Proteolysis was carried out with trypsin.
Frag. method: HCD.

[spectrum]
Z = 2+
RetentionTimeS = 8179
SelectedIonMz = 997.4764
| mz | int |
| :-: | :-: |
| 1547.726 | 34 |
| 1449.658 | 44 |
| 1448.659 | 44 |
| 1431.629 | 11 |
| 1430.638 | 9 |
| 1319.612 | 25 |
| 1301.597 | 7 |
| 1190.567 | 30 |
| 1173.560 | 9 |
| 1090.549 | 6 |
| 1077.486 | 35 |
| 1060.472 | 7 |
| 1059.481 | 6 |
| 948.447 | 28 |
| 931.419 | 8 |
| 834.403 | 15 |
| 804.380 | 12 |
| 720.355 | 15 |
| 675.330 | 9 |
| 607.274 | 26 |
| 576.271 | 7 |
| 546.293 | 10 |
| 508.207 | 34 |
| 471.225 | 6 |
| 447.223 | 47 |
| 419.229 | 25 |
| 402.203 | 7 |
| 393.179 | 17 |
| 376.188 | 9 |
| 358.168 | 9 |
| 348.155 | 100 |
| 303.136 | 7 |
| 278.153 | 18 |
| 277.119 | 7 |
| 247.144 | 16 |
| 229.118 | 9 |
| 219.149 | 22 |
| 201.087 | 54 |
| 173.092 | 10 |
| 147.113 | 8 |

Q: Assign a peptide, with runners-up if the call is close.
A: AEFVVEEIENNLVDDMK [high]

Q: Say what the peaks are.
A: 147.113 y1; 173.092 a2; 201.087 b2; 219.149 FV-CO internal; 229.118 VE internal; 247.144 FV internal; 277.119 EF internal; 278.153 y2; 348.155 b3; 376.188 EFV internal; 393.179 y3; 419.229 a4; 447.223 b4; 508.207 y4; 546.293 b5; 607.274 y5; 675.330 b6; 720.355 y6; 804.380 b7; 834.403 y7; 931.419 y8-NH3; 948.447 y8; 1059.481 y9-H2O; 1077.486 y9; 1190.567 y10; 1301.597 y11-H2O; 1319.612 y11; 1430.638 y12-H2O; 1431.629 y12-NH3; 1448.659 y12; 1449.658 y12 iso1; 1547.726 y13

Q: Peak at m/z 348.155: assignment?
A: It is b3 at m/z 348.155: the first 3 residues (AEF), charge 1+.

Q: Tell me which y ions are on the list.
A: y1, y2, y3, y4, y5, y6, y7, y8, y9, y10, y11, y12 and y13.